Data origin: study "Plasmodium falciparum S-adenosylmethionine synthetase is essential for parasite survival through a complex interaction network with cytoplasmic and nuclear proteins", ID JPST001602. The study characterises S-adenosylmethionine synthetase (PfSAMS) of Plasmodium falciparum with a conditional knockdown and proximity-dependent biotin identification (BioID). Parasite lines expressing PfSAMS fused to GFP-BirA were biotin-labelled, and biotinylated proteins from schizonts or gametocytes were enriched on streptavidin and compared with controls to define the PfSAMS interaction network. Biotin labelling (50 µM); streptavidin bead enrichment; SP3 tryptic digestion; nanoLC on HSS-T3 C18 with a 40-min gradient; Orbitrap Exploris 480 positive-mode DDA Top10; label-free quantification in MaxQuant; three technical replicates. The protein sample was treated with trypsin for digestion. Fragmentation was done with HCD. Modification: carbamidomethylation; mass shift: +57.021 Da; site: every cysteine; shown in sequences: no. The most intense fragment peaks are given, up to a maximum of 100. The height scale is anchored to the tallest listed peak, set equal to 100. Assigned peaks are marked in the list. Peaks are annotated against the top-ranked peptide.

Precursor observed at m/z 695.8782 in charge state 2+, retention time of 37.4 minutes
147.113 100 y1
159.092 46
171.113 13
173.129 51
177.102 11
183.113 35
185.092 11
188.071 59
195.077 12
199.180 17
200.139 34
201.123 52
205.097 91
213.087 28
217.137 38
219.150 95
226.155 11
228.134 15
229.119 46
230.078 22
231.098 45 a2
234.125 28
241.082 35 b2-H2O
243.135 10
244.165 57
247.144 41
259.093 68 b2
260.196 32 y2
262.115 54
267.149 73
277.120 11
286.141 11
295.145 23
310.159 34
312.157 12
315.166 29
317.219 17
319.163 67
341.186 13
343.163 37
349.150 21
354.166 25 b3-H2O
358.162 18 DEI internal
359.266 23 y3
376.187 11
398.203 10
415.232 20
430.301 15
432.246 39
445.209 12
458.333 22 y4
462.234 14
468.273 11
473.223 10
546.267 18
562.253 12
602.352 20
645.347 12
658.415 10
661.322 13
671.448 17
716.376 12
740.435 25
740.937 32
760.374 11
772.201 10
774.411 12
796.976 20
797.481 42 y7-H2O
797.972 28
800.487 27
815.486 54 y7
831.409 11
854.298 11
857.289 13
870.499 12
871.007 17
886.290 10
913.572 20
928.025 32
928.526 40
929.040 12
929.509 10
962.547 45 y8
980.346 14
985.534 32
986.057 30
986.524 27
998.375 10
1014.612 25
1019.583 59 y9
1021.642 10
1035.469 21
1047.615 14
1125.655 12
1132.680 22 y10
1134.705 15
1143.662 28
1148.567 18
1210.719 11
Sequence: EELGFDEIVVIK, near certain, 99%
Mods: none
Molecular formula: C64H103N13O21
Error: +1.9 ppm
Share of listed intensity explained: 22%
Apparently also in the isolation window: FVETIELQIGLK (2+), giving b2 247.14, y3 317.22, b3 376.19, y4 430.30, y6 671.45, y7 800.49, y8 913.57, y10 1143.66